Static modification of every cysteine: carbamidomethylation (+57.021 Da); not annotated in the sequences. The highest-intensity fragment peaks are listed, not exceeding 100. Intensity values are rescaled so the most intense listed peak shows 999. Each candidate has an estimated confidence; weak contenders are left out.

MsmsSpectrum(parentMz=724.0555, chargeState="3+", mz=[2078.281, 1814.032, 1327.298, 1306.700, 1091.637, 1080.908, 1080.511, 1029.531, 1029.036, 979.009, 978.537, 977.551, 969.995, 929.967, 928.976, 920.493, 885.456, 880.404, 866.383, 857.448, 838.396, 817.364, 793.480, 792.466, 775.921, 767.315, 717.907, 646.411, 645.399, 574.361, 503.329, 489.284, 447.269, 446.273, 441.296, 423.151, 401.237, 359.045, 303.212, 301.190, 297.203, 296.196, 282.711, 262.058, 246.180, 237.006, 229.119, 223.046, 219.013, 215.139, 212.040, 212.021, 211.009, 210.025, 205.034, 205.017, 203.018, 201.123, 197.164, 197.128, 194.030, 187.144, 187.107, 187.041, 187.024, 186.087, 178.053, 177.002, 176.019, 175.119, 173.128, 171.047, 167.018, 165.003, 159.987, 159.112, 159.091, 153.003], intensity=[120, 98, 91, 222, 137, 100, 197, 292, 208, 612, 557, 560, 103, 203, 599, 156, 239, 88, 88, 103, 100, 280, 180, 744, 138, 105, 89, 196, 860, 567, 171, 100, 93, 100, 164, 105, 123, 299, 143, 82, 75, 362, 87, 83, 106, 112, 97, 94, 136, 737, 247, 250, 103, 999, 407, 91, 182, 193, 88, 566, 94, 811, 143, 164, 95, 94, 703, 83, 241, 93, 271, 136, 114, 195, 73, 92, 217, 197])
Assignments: 303.212 y2, 503.329 y4, 574.361 y5, 645.399 y6, 792.466 y7, 977.551 y9, 489.284 y9^2, 1306.700 y12, 717.907 y13^2, 885.456 y16^2, 928.976 y17^2, 1029.036 y19^2, 215.139 b2, 401.237 b4, 1080.511 b10, 969.995 y18-17^2, 197.128 b2-18, 296.196 b3-18, 187.144 a2, 159.112 int(VS-28), 173.128 int(TV-28), 186.087 int(GQ), 187.107 int(VS), 201.123 int(TV), 423.151 int(SGYD), 1029.531 y19^2 13C
Interpretation: ITVSGYDKSEIGQFAATVRK
Confidence: 99%
Alternatives: none
Modified residues: none
Calculated monoisotopic mass: 2169.1430 Da
Matched intensity: 47%
Bonds covered: 13 of 19
Neutral mass: 2169.145 Da
Order taken from the database: G5-D7, S9-E10, G12-Q13, T17-V18, R19-K20

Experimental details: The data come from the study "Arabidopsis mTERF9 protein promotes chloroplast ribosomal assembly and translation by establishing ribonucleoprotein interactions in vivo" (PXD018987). Sample species: Arabidopsis thaliana. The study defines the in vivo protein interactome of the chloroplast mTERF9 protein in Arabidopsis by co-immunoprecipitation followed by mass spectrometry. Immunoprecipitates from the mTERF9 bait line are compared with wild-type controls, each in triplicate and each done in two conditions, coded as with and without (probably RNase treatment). Proteolysis was carried out with trypsin. The instrument in this experiment was Q Exactive.